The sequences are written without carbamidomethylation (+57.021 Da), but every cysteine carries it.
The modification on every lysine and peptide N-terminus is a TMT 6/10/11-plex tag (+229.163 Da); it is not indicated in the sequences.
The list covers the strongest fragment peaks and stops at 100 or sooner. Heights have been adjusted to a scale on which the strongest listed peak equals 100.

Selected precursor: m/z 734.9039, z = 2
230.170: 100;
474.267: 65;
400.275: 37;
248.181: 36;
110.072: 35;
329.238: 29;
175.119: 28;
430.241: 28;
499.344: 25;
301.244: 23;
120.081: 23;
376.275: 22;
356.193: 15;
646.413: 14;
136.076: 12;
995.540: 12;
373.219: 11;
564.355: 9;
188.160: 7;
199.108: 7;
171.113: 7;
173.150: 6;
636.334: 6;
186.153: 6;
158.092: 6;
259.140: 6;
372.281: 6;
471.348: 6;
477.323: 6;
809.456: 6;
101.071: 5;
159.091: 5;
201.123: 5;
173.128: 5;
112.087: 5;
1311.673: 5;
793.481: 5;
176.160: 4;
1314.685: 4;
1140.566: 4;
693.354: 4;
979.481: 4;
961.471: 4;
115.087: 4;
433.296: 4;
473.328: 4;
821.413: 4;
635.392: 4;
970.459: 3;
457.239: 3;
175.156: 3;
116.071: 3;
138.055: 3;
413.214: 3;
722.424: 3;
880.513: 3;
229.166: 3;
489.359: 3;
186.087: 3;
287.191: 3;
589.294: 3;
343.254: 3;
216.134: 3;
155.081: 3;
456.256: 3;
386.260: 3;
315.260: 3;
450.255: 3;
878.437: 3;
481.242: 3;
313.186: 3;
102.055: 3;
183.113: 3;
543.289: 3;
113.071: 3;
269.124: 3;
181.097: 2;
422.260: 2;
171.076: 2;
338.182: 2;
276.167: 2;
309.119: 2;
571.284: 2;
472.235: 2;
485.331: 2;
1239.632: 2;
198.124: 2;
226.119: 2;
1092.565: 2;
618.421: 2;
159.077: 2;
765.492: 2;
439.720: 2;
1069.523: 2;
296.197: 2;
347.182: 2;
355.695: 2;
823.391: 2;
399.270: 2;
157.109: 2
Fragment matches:
230.170 tag ion
474.267 y4
400.275 b2
329.238 b1
175.119 y1
499.344 b3
301.244 a1
120.081 Imm-F
356.193 y3-NH3
646.413 b4
995.540 b7
373.219 y3
199.108 int. TP
171.113 int. AV
158.092 y1-NH3
259.140 y2-NH3
372.281 a2
471.348 a3
112.087 Imm-R-NH3
793.481 b5
1140.566 y10
970.459 y8
457.239 y4-NH3
880.513 b6
589.294 y5
456.256 y4-H2O
481.242 int. VFFS
181.097 int. TP-H2O
276.167 y2
571.284 y5-H2O
618.421 a4
1069.523 y9
823.391 y7
157.109 y1-H2O
Potential peptides:
1. VAVFFSN[Deamidated]TPTR | 0.99
Mods: deamidation on N7 | Explained intensity: 58% | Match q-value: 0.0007 | Taxon: Homo sapiens

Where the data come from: Sample species: Homo sapiens. The sample: run type: fraction series; material: corneal stroma tissue (surgical lenticule); clinical group: myopia; tmt channels: low myopia (3 pools) and high myopia (3 pools); fraction: fraction 14. Enzyme: trypsin. These are HCD spectra acquired on Q Exactive.